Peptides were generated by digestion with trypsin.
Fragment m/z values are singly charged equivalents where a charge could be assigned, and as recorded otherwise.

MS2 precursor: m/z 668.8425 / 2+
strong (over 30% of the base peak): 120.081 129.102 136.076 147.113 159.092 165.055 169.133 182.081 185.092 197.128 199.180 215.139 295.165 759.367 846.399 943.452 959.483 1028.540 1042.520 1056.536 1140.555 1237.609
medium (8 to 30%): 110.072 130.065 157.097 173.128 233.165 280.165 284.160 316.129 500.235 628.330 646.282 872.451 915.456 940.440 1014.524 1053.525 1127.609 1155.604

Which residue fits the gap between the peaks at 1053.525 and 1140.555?
The observed gap, 87.030, agrees with the residue mass of serine (S), 87.032.

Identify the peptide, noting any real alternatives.
VPSLSDKWEIY
Match confidence: secure

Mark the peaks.
182.08 = y1 | 1042.52 = b9 | 169.13 = a2 | 197.13 = b2 | 1237.61 = y10 | 136.08 = Imm-Y | 295.17 = y2 | 159.09 = Imm-W | 1140.56 = y9 | 940.44 = y7 | 1127.61 = a10 | 284.16 = b3 | 628.33 = internal PSLSDK | 1053.53 = y8 | 500.24 = internal PSLSD | 1014.52 = a9 | 1155.60 = b10

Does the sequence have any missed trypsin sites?
1, namely after K7.

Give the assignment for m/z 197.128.
m/z 197.128 is identified as b2, representing the first 2 residues (VP), charge 1+.